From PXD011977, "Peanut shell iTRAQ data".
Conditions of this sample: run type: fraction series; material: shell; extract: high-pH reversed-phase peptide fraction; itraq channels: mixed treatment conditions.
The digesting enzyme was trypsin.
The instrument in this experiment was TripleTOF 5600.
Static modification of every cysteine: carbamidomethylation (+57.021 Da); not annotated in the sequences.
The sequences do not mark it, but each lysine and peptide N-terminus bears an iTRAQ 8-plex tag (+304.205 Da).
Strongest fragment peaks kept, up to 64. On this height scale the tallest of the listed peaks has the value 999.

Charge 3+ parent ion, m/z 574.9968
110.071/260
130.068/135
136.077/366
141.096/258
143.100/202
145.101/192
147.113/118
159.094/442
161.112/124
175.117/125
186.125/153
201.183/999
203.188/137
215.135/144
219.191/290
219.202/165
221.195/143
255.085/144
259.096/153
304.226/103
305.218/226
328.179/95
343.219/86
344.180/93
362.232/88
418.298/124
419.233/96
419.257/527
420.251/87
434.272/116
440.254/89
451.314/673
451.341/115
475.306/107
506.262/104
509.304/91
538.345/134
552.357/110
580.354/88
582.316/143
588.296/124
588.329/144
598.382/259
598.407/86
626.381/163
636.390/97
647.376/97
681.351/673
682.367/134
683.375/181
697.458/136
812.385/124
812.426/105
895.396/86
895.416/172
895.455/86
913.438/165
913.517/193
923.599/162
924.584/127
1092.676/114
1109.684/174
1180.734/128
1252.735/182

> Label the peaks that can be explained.
b1 419.257; y1 451.314; y2 598.382; b3 681.351; y3 697.458; b4 812.385; b5-18 895.416; b5 913.438

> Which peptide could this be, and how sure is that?
NFDMTIVFK
Chance of being right: 99%
Close rivals: none

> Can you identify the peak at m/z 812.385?
m/z 812.385 is b4: the first 4 residues (NFDM), charge 1+.

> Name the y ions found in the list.
y1, y2 and y3.

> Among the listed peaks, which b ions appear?
b1, b3, b4 and b5.